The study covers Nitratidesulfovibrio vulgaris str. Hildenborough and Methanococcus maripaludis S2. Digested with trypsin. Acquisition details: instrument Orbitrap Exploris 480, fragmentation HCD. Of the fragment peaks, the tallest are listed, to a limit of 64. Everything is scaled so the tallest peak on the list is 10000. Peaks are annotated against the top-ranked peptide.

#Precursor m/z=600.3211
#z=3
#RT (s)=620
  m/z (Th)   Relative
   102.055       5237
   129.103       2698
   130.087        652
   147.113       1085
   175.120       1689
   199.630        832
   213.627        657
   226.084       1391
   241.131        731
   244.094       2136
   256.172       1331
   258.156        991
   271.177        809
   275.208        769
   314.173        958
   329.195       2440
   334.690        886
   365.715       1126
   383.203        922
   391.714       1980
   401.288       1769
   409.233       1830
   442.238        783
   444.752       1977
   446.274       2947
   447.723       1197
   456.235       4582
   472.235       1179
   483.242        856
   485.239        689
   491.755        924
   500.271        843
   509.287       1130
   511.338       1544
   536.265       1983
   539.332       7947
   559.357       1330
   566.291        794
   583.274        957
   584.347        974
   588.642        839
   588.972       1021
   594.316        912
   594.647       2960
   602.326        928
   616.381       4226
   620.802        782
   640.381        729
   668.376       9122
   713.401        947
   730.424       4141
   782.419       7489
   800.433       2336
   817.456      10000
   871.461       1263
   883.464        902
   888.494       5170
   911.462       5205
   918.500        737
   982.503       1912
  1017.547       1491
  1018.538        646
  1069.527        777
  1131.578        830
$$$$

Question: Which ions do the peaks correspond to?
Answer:
| m/z | ion |
|---|---|
| 147.113 | y_1 +K |
| 275.208 | y_2 +K |
| 446.274 | y_4 +GN |
| 559.357 | y_5 +L |
| 616.381 | y_6 +G |
| 730.424 | y_7 +N |
| 365.715 | y_7²⁺ |
| 817.456 | y_8 +S |
| 409.233 | y_8²⁺ |
| 888.494 | y_9 +A |
| 444.752 | y_9²⁺ |
| 1131.578 | y_11 +NE |
| 566.291 | y_11²⁺ |
| 258.156 | b_2 +TR |
| 329.195 | b_3 +A |
| 213.627 | b_4²⁺ +P |
| 539.332 | b_5 +I |
| 668.376 | b_6 +E |
| 334.690 | b_6²⁺ |
| 782.419 | b_7 +N |
| 391.714 | b_7²⁺ |
| 911.462 | b_8 +E |
| 456.235 | b_8²⁺ |
| 982.503 | b_9 +A |
| 491.755 | b_9²⁺ |
| 1069.527 | b_10 +S |
| 620.802 | b_12²⁺ +NG |
| 129.103 | y_1-H2O |
| 130.087 | y_1-NH3 |
| 713.401 | y_7-NH3 |
| 800.433 | y_8-NH3 |
| 871.461 | y_9-NH3 |
| 500.271 | y_10-H2O²⁺ |
| 241.131 | b_2-NH3 |
| 383.203 | b_7-NH3²⁺ |
| 447.723 | b_8-NH3²⁺ |
| 483.242 | b_9-NH3²⁺ |
| 511.338 | a_5 |
| 640.381 | a_6 |
| 883.464 | a_8 |
| 594.316 | prec-H2O³⁺ |
| 594.647 | prec-NH3³⁺ |
| 226.084 | int. EN-H2O |
| 244.094 | int. EN |
| 583.274 | int. PIENE |
| 102.055 | imm. E |

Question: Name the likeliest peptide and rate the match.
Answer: TRAPIENEASNGLGNKK
Conf.: very high, 99%
Could also be: none